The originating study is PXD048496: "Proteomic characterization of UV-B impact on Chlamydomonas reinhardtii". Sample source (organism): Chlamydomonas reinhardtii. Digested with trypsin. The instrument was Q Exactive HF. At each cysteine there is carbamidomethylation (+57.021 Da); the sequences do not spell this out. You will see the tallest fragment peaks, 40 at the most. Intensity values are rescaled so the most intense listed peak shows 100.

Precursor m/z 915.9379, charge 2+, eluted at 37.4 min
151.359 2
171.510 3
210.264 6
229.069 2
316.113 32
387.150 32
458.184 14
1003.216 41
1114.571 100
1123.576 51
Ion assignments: 1114.571: y11, 316.113: b3, 387.150: b4, 458.184: b5
ID: [Acetyl]-SDAAASATPAAAAEELQSK 60%